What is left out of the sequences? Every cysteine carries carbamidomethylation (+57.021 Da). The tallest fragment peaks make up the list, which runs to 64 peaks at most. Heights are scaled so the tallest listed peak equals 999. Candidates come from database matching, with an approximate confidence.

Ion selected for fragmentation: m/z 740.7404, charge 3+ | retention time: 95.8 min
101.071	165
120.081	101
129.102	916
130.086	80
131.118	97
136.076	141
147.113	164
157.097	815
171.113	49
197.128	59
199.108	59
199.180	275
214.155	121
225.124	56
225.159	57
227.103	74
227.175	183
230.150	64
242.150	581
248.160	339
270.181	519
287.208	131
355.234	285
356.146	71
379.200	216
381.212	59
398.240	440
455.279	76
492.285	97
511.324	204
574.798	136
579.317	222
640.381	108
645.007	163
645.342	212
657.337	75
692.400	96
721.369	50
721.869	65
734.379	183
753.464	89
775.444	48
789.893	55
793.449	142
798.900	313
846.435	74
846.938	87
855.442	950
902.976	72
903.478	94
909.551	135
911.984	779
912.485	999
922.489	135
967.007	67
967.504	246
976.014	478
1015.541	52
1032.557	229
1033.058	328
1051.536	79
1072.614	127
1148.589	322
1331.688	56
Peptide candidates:
1. (carb)-LLQIIERYPEETLSLMTK - high
PTMs: carbamylation on the N-terminus
Molecular formula: C99H166N24O31S
Mass error: +5.5 ppm
Bond coverage: 17 of 17
Taxon: Homo sapiens
Precursor neutral mass: 2219.199 Da
Peak identities: {"Imm-Q": 101.07, "a1": 129.10, "y1-NH3": 130.09, "Imm-Y": 136.08, "y1": 147.11, "b1": 157.10, "int PE-CO": 199.11, "int II-CO": 199.18, "int LQ-CO": 214.16, "int PE": 227.10, "int II": 227.18, "y2-H2O": 230.15, "int LQ": 242.15, "y2": 248.16, "b2": 270.18, "int LQI": 355.23, "int PEE": 356.15, "y3": 379.20, "b3-NH3": 381.21, "b3": 398.24, "b7^2": 455.28, "y4": 492.29, "b4": 511.32, "y10^2": 574.80, "y5": 579.32, "y6": 692.40, "y12^2": 734.38, "y7-H2O": 775.44, "y13-H2O^2": 789.89, "y7": 793.45, "y13^2": 798.90, "y14-H2O^2": 846.44, "y14-H2O^2 isotope": 846.94, "y14^2": 855.44, "y15-H2O^2": 902.98, "y15-NH3^2": 903.48, "b7": 909.55, "y15^2": 911.98, "y15^2 isotope": 912.49, "y8": 922.49, "y16-H2O^2": 967.01, "y16-NH3^2": 967.50, "y16^2": 976.01, "y17^2": 1032.56, "y17^2 isotope": 1033.06, "y9": 1051.54, "b8": 1072.61, "y10": 1148.59}

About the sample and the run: Organism: Homo sapiens. The sample: extract: whole proteome; method: triplex SILAC (light/medium/heavy), basic reversed-phase fractionation, Q Exactive; silac mix: light DMSO, medium lenalidomide 1 uM, heavy lenalidomide 10 uM; fraction: 05. Digested with trypsin. The data were collected using HCD fragmentation.